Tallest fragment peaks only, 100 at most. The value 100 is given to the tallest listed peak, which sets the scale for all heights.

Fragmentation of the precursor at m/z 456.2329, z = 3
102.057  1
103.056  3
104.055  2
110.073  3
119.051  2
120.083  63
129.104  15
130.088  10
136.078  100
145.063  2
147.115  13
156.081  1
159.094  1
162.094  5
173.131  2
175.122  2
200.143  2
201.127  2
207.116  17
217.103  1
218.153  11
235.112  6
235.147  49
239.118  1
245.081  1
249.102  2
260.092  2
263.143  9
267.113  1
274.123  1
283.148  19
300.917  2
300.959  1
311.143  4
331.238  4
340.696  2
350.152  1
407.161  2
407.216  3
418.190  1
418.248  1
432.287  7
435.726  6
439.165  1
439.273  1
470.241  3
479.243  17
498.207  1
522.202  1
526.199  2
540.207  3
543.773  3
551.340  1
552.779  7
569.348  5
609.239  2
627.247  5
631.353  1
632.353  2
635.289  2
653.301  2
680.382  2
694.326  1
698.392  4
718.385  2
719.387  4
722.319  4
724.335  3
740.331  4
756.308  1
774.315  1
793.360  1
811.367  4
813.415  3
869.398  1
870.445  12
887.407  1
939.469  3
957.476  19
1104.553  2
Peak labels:
147.12 → y1 +K
218.15 → y2 +A
331.24 → y3 +I
432.29 → y4 +T
569.35 → y5 +H
698.39 → y6 +E
813.42 → y7 +D
407.22 → y7++
870.45 → y8 +G
435.73 → y8++
957.48 → y9 +S
479.24 → y9++
1104.55 → y10 +F
552.78 → y10++
263.14 → b2 +VY
129.10 → y1-H2O
130.09 → y1-NH3
200.14 → y2-H2O
201.13 → y2-NH3
551.34 → y5-H2O
680.38 → y6-H2O
340.70 → y6-H2O++
939.47 → y9-H2O
470.24 → y9-H2O++
543.77 → y10-H2O++
235.15 → a2
145.06 → int(SG)
207.12 → int(FS-CO)
217.10 → int(FS-H2O)
235.11 → int(FS)
239.12 → int(HT)
245.08 → int(DE)
249.10 → int(EH-H2O)
260.09 → int(SGD)
267.11 → int(EH)
283.15 → int(YF-CO)
311.14 → int(YF)
407.16 → int(FSGD)
439.17 → int(GDEH)
102.06 → immonium E
110.07 → immonium H
120.08 → immonium F
136.08 → immonium Y
Peptide call: VYFSGDEHTIAK - 0.99
Mods: none
Monoisotopic mass: 1365.6565 Da
Explained intensity: 84%
Bonds covered: 10 of 11
Measured neutral mass: 1365.677 Da
Stretches of unproven order: V1-Y2

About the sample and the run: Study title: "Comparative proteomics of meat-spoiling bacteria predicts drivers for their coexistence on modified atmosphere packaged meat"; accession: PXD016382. Experimental condition: material: bacterial cells; medium: meat simulation medium; time: exponential growth phase. Enzyme used for proteolysis: trypsin. The instrument in this experiment was Q Exactive HF-X; ions were fragmented by HCD.